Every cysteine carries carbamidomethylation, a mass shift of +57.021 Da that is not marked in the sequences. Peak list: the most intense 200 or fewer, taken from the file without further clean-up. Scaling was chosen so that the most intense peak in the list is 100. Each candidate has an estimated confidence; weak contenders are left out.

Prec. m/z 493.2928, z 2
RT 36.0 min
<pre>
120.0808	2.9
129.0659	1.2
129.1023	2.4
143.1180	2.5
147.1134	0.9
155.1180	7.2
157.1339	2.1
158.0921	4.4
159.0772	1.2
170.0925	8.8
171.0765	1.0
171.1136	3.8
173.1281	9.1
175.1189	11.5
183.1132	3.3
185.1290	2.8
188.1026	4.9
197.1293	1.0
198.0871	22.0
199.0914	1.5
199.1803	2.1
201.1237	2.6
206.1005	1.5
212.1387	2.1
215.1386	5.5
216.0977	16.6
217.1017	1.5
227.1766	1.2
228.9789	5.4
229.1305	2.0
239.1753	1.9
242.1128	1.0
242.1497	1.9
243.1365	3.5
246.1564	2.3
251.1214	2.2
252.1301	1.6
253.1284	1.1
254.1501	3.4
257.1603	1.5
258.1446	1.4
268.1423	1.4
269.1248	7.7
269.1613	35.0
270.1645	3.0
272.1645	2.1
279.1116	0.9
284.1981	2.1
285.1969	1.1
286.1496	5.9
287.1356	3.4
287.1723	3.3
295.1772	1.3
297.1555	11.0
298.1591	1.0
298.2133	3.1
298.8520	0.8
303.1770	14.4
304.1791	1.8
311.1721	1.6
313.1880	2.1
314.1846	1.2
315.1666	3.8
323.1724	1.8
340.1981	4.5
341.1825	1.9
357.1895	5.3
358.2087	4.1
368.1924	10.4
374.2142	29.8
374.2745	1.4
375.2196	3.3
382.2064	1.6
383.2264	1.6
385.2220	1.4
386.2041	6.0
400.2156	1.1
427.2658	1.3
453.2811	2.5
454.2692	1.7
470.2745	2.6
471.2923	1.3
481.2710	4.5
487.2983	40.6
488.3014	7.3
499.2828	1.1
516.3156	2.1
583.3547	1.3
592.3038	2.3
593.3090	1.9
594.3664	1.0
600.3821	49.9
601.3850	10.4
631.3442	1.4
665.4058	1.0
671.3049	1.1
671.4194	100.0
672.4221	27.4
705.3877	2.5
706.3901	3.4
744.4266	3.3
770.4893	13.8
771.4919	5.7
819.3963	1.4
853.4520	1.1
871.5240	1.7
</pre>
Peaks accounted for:
| m/z | ion |
|---|---|
| 175.1189 | y1 +R |
| 246.1564 | y2 +A |
| 303.1770 | y3 +G |
| 374.2142 | y4 +A |
| 487.2983 | y5 +L |
| 600.3821 | y6 +L |
| 671.4194 | y7 +A |
| 770.4893 | y8 +V |
| 216.0977 | b3 +GGT |
| 315.1666 | b4 +V |
| 386.2041 | b5 +A |
| 499.2828 | b6 +L |
| 158.0921 | y1-NH3 |
| 229.1305 | y2-NH3 |
| 286.1496 | y3-NH3 |
| 357.1895 | y4-NH3 |
| 470.2745 | y5-NH3 |
| 583.3547 | y6-NH3 |
| 427.2658 | y9-H2O(2+) |
| 198.0871 | b3-H2O |
| 297.1555 | b4-H2O |
| 368.1924 | b5-H2O |
| 594.3664 | b7-H2O |
| 188.1026 | a3 |
| 287.1723 | a4 |
| 358.2087 | a5 |
| 471.2923 | a6 |
| 129.0659 | internal-AG |
| 143.1180 | internal-VA-CO |
| 157.1339 | internal-AL-CO |
| 159.0772 | internal-GT |
| 171.1136 | internal-VA |
| 173.1281 | internal-TV-CO |
| 183.1132 | internal-TV-H2O |
| 185.1290 | internal-AL |
| 199.1803 | internal-LL-CO |
| 201.1237 | internal-TV |
| 227.1766 | internal-LL |
| 242.1497 | internal-LAG |
| 258.1446 | internal-GTV |
| 284.1981 | internal-VAL |
| 298.2133 | internal-ALL |
| 313.1880 | internal-LAGA |
| 199.0914 | b3-H2O 13C |
| 217.1017 | b3 13C |
| 298.1591 | b4-H2O 13C |
| 304.1791 | y3 13C |
| 375.2196 | y4 13C |
| 488.3014 | y5 13C |
| 601.3850 | y6 13C |
| 672.4221 | y7 13C |
| 771.4919 | y8 13C |
Peptide: GGTVALLAGAR
Estimated confidence: 0.99
Other possibilities: none
Molecular formula: C42H76N14O13
Theoretical neutral mass: 984.5716 Da
Mass error: -0.6 ppm
Explained intensity: 75%
Bonds covered: 8 of 10
Neutral mass: 984.571 Da
Residues whose order the peaks leave open: G1-T3

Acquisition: Conditions of this sample: organism: Metallosphaera javensis; material: whole cells; treatment: none (host monoculture). Proteins were subjected to digestion with trypsin. Spectra were acquired by HCD fragmentation; the instrument was Orbitrap Exploris 480.